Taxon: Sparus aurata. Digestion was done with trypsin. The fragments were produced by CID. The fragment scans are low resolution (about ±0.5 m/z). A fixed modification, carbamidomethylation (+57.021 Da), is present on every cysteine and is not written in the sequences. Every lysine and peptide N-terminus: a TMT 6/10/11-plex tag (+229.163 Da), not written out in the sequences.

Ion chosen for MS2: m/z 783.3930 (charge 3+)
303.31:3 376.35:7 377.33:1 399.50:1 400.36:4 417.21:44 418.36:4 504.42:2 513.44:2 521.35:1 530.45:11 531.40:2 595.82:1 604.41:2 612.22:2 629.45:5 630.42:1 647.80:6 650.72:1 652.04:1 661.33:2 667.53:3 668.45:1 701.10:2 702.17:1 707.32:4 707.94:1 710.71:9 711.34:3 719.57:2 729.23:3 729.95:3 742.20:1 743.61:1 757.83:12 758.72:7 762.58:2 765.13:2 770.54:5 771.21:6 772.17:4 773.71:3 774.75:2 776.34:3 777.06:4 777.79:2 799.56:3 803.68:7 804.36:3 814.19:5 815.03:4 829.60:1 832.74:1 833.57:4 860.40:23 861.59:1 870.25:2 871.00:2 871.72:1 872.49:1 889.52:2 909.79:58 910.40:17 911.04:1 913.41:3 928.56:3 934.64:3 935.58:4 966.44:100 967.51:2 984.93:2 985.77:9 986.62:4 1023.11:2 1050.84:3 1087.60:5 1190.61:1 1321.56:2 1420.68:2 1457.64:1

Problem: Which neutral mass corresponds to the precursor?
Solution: With 1.00728 as the proton mass, (m/z − 1.00728) × 3 = 2347.157 Da.

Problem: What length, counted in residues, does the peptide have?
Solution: 19 residues in total.

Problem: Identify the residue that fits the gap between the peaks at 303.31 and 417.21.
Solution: The observed gap, 113.90, agrees with the residue mass of asparagine (N), 114.04.

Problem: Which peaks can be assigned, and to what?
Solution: 966.44 [b16^2], 909.79 [b15^2], 417.21 [y3], 860.40 [b14^2], 530.45 [y4], 710.71 [b11^2], 629.45 [y5], 1087.60 [b18^2], 418.36 [y3 iso1], 928.56 [y8], 799.56 [y7], 303.31 [y2], 661.33 [b10^2], 531.40 [y4 iso1], 630.42 [y5 iso1]

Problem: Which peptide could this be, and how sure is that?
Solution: LGGTIDDCEMVEGLVLNQR
Probability correct: 0.99